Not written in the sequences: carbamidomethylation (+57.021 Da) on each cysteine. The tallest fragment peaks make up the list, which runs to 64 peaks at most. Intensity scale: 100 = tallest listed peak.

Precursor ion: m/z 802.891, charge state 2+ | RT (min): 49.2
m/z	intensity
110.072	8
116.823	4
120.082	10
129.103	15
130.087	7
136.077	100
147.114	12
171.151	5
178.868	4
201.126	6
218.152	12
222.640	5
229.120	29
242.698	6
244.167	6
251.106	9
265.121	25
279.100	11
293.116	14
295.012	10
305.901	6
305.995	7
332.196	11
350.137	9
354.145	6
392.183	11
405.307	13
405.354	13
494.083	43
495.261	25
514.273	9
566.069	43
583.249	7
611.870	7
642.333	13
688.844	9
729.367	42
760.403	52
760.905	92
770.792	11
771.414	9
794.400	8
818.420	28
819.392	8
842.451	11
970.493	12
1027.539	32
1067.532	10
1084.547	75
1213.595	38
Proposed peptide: LDYEGGQLSFYNAK (near certain)
PTMs: none | Chemical formula: C73H105N17O24 | Calculated monoisotopic mass: 1603.7518 Da | Source protein: E3 ubiquitin-protein ligase TRIM69 (TRIM69, Q86WT6) | Location: 447-460 | Residues whose order the peaks leave open: L1-D2
Matched peaks:
147.11  y1
218.15  y2
332.20  y3
495.26  y4
642.33  y5
729.37  y6
842.45  y7
970.49  y8
1027.54  y9
514.27  y9²⁺
1084.55  y10
1213.60  y11
688.84  y12²⁺
229.12  b2
392.18  b3
129.10  y1-H2O
130.09  y1-NH3
1067.53  y10-NH3
201.13  a2
251.11  DY-CO internal
265.12  YE-CO internal
279.10  DY internal
293.12  YE internal
350.14  YEG internal
120.08  immonium F
136.08  immonium Y

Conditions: This sample is of Homo sapiens origin. Method used for fragmentation: HCD.